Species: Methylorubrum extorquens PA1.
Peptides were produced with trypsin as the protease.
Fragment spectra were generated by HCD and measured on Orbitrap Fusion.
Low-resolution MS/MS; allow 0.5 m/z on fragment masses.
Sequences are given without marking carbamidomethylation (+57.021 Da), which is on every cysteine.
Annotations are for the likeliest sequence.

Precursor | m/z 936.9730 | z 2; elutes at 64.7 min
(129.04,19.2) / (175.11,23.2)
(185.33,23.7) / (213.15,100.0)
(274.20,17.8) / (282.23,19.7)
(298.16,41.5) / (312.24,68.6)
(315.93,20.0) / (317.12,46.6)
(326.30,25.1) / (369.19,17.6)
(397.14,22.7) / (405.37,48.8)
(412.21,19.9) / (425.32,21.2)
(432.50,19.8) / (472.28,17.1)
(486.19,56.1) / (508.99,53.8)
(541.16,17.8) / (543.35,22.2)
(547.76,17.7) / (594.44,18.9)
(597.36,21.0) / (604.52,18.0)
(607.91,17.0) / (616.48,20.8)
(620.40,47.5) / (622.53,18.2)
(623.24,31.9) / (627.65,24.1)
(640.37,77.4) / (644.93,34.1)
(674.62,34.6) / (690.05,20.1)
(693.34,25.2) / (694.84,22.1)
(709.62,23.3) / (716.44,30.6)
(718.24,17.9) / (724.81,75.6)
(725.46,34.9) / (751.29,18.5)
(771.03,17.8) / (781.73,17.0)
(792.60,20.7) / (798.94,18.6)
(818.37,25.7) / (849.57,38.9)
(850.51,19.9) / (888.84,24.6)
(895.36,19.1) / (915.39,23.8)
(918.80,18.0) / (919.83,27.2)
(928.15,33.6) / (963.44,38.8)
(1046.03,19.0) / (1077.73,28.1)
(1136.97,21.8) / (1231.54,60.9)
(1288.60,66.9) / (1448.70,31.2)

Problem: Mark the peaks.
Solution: 175.11 = y1 +R; 317.12 = y3 +AA; 620.40 = y6 +GFV; 849.57 = y9 +GGD; 963.44 = y10 +N; 1231.54 = y13 +PGN; 616.48 = y13²⁺; 1288.60 = y14 +G; 644.93 = y14²⁺; 1448.70 = y15 +C; 724.81 = y15²⁺; 213.15 = b2 +VL; 312.24 = b3 +V; 425.32 = b4 +L; 928.15 = parent-H2O²⁺; 850.51 = y9 isotope

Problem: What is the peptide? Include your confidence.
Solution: VLVLCGPGNNGGDGFVAAR
How sure: 99%

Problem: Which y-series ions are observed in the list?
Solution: y1, y3, y6, y9, y10, y13, y14 and y15.

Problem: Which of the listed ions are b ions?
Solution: b2, b3 and b4.

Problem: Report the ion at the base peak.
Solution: For m/z 213.15, the assignment is b2: the first 2 residues (VL), charge 1+.